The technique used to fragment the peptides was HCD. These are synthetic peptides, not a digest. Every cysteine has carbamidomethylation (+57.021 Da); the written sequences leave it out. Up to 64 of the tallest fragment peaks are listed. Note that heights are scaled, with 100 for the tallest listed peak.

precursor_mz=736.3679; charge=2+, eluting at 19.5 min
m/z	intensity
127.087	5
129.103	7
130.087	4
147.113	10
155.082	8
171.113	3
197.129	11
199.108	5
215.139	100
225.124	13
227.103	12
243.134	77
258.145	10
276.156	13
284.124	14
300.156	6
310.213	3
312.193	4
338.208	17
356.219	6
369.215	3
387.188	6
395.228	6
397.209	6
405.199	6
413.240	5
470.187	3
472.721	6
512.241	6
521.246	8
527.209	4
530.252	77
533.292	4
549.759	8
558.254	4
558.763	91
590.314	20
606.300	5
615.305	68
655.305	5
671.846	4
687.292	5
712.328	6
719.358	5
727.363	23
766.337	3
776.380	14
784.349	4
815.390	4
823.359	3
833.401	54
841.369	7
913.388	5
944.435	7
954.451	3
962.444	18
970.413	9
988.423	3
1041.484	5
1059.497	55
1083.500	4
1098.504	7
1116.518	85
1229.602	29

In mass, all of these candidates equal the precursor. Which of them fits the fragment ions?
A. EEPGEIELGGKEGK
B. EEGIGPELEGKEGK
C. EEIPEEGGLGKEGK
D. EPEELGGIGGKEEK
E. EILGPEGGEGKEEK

E

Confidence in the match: high, 99%
Annotated peaks:
| m/z | ion |
|---|---|
| 127.087 | int GP-CO |
| 129.103 | y1-H2O |
| 130.087 | y1-NH3 |
| 147.113 | y1 |
| 155.082 | int GP |
| 171.113 | int LG |
| 199.108 | int PE-CO |
| 215.139 | a2 |
| 225.124 | b2-H2O |
| 227.103 | int PE |
| 243.134 | b2 |
| 258.145 | y2-H2O |
| 276.156 | y2 |
| 284.124 | int GPE |
| 338.208 | b3-H2O |
| 356.219 | b3 |
| 387.188 | y3-H2O |
| 395.228 | b4-H2O |
| 397.209 | int LGPE |
| 405.199 | y3 |
| 413.240 | b4 |
| 470.187 | int PEGGE |
| 472.721 | y9-H2O++ |
| 521.246 | y10-H2O++ |
| 527.209 | int PEGGEG |
| 530.252 | y10++ |
| 533.292 | y4 |
| 549.759 | y11-H2O++ |
| 558.763 | y11++ |
| 590.314 | y5 |
| 606.300 | y12-H2O++ |
| 615.305 | y12++ |
| 671.846 | y13++ |
| 719.358 | y6 |
| 727.363 | parent-H2O++ |
| 776.380 | y7 |
| 815.390 | y8-H2O |
| 833.401 | y8 |
| 944.435 | y9-H2O |
| 962.444 | y9 |
| 1041.484 | y10-H2O |
| 1059.497 | y10 |
| 1098.504 | y11-H2O |
| 1116.518 | y11 |
| 1229.602 | y12 |